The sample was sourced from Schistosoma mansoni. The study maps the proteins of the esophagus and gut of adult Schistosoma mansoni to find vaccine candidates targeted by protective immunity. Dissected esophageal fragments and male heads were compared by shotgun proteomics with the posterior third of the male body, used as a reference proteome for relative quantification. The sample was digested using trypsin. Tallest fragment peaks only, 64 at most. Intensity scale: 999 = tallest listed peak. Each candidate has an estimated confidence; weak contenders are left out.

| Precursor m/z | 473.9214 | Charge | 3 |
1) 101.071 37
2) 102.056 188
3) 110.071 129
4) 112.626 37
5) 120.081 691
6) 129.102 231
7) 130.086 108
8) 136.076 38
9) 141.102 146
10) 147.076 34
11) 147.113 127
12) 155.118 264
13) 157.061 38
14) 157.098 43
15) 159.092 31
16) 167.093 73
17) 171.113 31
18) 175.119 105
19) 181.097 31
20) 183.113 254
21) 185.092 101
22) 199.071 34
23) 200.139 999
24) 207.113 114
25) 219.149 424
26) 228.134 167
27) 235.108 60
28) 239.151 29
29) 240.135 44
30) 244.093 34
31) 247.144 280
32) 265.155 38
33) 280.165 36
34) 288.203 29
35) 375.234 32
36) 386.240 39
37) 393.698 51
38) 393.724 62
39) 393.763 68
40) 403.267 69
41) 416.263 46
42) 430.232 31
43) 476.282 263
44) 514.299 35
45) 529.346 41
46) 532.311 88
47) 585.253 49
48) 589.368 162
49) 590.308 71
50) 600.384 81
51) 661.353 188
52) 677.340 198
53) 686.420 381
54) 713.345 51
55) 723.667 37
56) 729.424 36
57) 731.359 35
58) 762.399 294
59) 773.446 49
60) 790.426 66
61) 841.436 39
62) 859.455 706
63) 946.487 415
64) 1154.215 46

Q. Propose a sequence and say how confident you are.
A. NIVFSPTEEQKK
Assignment confidence: 99%

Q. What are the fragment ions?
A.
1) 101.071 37 [imm. Q]
2) 102.056 188 [imm. E]
3) 110.071 129 [unassigned]
4) 112.626 37 [unassigned]
5) 120.081 691 [imm. F]
6) 129.102 231 [y1-18]
7) 130.086 108 [y1-17]
8) 136.076 38 [unassigned]
9) 141.102 146 [unassigned]
10) 147.076 34 [unassigned]
11) 147.113 127 [y1]
12) 155.118 264 [unassigned]
13) 157.061 38 [unassigned]
14) 157.098 43 [int. SP-28]
15) 159.092 31 [unassigned]
16) 167.093 73 [unassigned]
17) 171.113 31 [unassigned]
18) 175.119 105 [unassigned]
19) 181.097 31 [unassigned]
20) 183.113 254 [unassigned]
21) 185.092 101 [int. SP]
22) 199.071 34 [unassigned]
23) 200.139 999 [a2]
24) 207.113 114 [int. FS-28]
25) 219.149 424 [int. VF-28]
26) 228.134 167 [b2]
27) 235.108 60 [int. FS]
28) 239.151 29 [unassigned]
29) 240.135 44 [unassigned]
30) 244.093 34 [unassigned]
31) 247.144 280 [int. VF]
32) 265.155 38 [unassigned]
33) 280.165 36 [unassigned]
34) 288.203 29 [unassigned]
35) 375.234 32 [unassigned]
36) 386.240 39 [y3-17]
37) 393.698 51 [unassigned]
38) 393.724 62 [unassigned]
39) 393.763 68 [unassigned]
40) 403.267 69 [y3]
41) 416.263 46 [unassigned]
42) 430.232 31 [y7(2+)]
43) 476.282 263 [unassigned]
44) 514.299 35 [y4-18]
45) 529.346 41 [unassigned]
46) 532.311 88 [y4]
47) 585.253 49 [int. PTEEQ]
48) 589.368 162 [unassigned]
49) 590.308 71 [unassigned]
50) 600.384 81 [unassigned]
51) 661.353 188 [y5]
52) 677.340 198 [unassigned]
53) 686.420 381 [unassigned]
54) 713.345 51 [int. PTEEQK]
55) 723.667 37 [unassigned]
56) 729.424 36 [unassigned]
57) 731.359 35 [unassigned]
58) 762.399 294 [y6]
59) 773.446 49 [unassigned]
60) 790.426 66 [unassigned]
61) 841.436 39 [y7-18]
62) 859.455 706 [y7]
63) 946.487 415 [y8]
64) 1154.215 46 [unassigned]
Probably co-isolated: SSSPLTISR, charge 2, m/z 474.26; its peaks: y1 175.119, y3 375.234, y4 476.282, y5 589.368, y6 686.420